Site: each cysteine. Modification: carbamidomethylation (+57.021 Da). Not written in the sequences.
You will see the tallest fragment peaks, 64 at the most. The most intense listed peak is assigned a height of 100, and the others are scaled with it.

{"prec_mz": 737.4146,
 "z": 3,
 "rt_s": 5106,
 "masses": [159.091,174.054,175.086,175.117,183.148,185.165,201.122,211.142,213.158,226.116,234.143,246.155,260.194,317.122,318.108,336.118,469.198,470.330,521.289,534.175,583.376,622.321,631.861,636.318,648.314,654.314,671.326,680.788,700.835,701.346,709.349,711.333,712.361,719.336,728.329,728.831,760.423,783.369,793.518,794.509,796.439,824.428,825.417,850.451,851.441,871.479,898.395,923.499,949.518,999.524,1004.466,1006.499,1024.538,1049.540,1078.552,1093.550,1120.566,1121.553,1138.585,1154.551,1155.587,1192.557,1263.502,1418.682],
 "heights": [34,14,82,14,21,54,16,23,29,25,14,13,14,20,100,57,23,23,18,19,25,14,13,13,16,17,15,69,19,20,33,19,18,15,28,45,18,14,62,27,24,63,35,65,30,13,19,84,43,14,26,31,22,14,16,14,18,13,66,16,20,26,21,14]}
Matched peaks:
y2 +SK 234.143
y5 +SSL 521.289
y6 +D 636.318
y8 +IT 850.451
y9 +V 949.518
y10 +E 1078.552
y13^2 +PQN 709.349
y18^2 999.524
b2 +LV 213.158
b5 +EKL 583.376
b7 +PL 793.518
y13-NH3^2 700.835
b17-H2O^2 923.499
a2 185.165
internal-PQNE 469.198
Candidate sequences:
- LVEKLPLPQNEVITDSSLSK (confidence 0.90)
Modified residues: none | Mass error: +0.6 ppm | Share of listed intensity explained: 28% | Bond coverage: 9 of 19 | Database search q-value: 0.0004 | Measured neutral mass: 2209.222 Da

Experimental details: Sample source (organism): Cricetulus griseus. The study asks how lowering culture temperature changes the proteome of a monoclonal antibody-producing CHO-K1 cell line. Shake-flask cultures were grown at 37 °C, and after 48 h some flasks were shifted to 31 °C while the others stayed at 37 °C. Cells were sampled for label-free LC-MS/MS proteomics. Conditions of this sample: strain: CHO-K1 (monoclonal antibody producing); material: cells; medium: SFM-II; treatment: 37 °C (no shift). The protease here was trypsin. Setup: Orbitrap Eclipse, HCD.